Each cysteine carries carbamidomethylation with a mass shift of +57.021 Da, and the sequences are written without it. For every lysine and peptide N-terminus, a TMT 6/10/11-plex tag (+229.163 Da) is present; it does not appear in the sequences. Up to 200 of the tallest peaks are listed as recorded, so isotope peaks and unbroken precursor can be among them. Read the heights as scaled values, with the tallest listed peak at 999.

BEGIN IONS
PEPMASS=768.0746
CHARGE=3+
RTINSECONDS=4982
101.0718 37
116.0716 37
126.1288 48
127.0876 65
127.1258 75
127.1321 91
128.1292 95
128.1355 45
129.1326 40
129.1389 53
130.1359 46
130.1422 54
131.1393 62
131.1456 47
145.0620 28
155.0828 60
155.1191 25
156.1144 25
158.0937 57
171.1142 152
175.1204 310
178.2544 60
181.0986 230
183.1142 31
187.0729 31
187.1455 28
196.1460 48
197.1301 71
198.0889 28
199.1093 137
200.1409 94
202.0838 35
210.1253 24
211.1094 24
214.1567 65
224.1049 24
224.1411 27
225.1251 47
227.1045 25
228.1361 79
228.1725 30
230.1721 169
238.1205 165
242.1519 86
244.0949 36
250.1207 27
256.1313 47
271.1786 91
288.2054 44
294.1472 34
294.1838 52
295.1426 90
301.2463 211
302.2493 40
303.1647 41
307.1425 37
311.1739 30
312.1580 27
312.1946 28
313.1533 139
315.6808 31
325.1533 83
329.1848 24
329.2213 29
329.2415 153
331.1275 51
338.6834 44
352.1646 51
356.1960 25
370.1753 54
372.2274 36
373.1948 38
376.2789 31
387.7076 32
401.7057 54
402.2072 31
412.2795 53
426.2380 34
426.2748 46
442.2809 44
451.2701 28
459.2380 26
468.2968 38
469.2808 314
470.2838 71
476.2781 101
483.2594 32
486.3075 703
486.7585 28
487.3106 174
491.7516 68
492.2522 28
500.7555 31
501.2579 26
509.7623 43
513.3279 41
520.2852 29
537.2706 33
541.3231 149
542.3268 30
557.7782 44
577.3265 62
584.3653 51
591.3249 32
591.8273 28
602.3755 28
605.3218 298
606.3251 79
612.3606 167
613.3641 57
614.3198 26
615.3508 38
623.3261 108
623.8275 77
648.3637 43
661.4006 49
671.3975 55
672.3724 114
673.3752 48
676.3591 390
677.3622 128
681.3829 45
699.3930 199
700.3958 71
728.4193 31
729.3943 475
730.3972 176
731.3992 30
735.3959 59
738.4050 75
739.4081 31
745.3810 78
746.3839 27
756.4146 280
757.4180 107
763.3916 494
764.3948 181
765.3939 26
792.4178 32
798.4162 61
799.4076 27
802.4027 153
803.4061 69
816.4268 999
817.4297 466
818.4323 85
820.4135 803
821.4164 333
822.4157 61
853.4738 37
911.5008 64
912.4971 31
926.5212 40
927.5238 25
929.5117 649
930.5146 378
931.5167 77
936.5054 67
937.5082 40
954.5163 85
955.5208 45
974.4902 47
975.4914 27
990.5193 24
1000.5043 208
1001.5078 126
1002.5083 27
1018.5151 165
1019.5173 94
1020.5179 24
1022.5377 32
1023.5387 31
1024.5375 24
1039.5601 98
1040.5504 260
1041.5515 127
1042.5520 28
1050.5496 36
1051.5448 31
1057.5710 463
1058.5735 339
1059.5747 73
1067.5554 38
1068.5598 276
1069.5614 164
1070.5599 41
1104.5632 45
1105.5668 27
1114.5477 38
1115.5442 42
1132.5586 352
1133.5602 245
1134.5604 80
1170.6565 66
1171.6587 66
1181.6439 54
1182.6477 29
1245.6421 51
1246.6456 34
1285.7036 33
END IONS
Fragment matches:
- imm. Q, 101.0718
- reporter ion, 126.1288
- internal GP-28, 127.0876
- reporter ion, 127.1258
- reporter ion, 127.1321
- reporter ion, 128.1292
- reporter ion, 128.1355
- reporter ion, 129.1326
- reporter ion, 129.1389
- reporter ion, 130.1359
- reporter ion, 130.1422
- reporter ion, 131.1393
- reporter ion, 131.1456
- internal SG, 145.0620
- internal GP, 155.0828
- y(1)-17, 158.0937
- internal PT-28, 171.1142
- y(1), 175.1204
- internal PT-18, 181.0986
- internal GE, 187.0729
- internal PT, 199.1093
- internal NI-28, 200.1409
- internal SGG, 202.0838
- internal IQ-28, 214.1567
- internal EP, 227.1045
- internal NI, 228.1361
- tag ion, 230.1721
- internal GPT-18, 238.1205
- internal IQ, 242.1519
- internal GGE, 244.0949
- internal GPT, 256.1313
- y(2)-17, 271.1786
- y(2), 288.2054
- internal PTL-18, 294.1838
- internal PTN-18, 295.1426
- a(1), 301.2463
- a(1) M+1, 302.2493
- internal TNI-18, 311.1739
- internal PTL, 312.1946
- internal PTN, 313.1533
- internal TNI, 329.1848
- b(1), 329.2415
- internal SGGE, 331.1275
- y(7)-18^2, 356.1960
- internal GPTN, 370.1753
- y(3)-17, 372.2274
- b(2)-64, 412.2795
- internal PTNI, 426.2380
- y(4)-18, 468.2968
- y(4)-17, 469.2808
- y(4)-17 M+1, 470.2838
- b(2), 476.2781
- y(4), 486.3075
- y(4) M+1, 487.3106
- y(10)-18^2, 520.2852
- b(3)-64, 541.3231
- b(3)-64 M+1, 542.3268
- a(3), 577.3265
- b(3), 605.3218
- b(3) M+1, 606.3251
- b(4)-64, 612.3606
- b(4)-64 M+1, 613.3641
- y(5), 615.3508
- a(4), 648.3637
- y(6), 672.3724
- y(6) M+1, 673.3752
- b(4), 676.3591
- b(4) M+1, 677.3622
- b(5)-64, 699.3930
- b(5)-64 M+1, 700.3958
- y(7), 729.3943
- y(7) M+1, 730.3972
- y(7) M+2, 731.3992
- a(5), 735.3959
- b(5)-18, 745.3810
- b(5)-18 M+1, 746.3839
- b(6)-64, 756.4146
- b(6)-64 M+1, 757.4180
- b(5), 763.3916
- b(5) M+1, 764.3948
- b(5) M+2, 765.3939
- a(6), 792.4178
- y(8)-18, 798.4162
- y(8)-17, 799.4076
- b(6)-18, 802.4027
- b(6)-18 M+1, 803.4061
- y(8), 816.4268
- y(8) M+1, 817.4297
- y(8) M+2, 818.4323
- b(6), 820.4135
- b(6) M+1, 821.4164
- b(6) M+2, 822.4157
- b(7)-64, 853.4738
- y(9)-18, 911.5008
- y(9)-18 M+1, 912.4971
- y(9), 929.5117
- y(9) M+1, 930.5146
- y(9) M+2, 931.5167
- b(8)-64, 954.5163
- b(8)-64 M+1, 955.5208
- a(8), 990.5193
- b(8)-18, 1000.5043
- b(8)-18 M+1, 1001.5078
- b(8)-18 M+2, 1002.5083
- b(8), 1018.5151
- b(8) M+1, 1019.5173
- b(8) M+2, 1020.5179
- y(10)-18, 1039.5601
- y(10)-17, 1040.5504
- y(10)-17 M+1, 1041.5515
- y(10)-17 M+2, 1042.5520
- y(10), 1057.5710
- y(10) M+1, 1058.5735
- y(10) M+2, 1059.5747
- b(9)-64, 1068.5598
- b(9)-64 M+1, 1069.5614
- b(9)-64 M+2, 1070.5599
- a(9), 1104.5632
- a(9) M+1, 1105.5668
- b(9)-18, 1114.5477
- b(9)-18 M+1, 1115.5442
- b(9), 1132.5586
- b(9) M+1, 1133.5602
- b(9) M+2, 1134.5604
- y(11), 1170.6565
- y(11) M+1, 1171.6587
- b(10)-64, 1181.6439
- b(10)-64 M+1, 1182.6477
- b(10), 1245.6421
- b(10) M+1, 1246.6456
Potential peptides:
1) VM[+15.9949]EASGPTNIQLSGGEPTLR (confidence 0.99)
Precursor error: +7.9 ppm | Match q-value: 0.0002 | Taxon: Desulfitobacterium hafniense | Neutral mass: 2301.202 Da | Order not shown by the fragments: P7-T8, P17-T18

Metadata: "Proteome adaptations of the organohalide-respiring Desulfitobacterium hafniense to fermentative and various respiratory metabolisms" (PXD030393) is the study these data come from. Source species: Desulfitobacterium hafniense DCB-2. Sample conditions: strain: DCB-2; material: cells; extract: OFF-Gel peptide fraction; fraction: 02. Digestion: trypsin. Instrument = Orbitrap Fusion Lumos; fragmentation = HCD.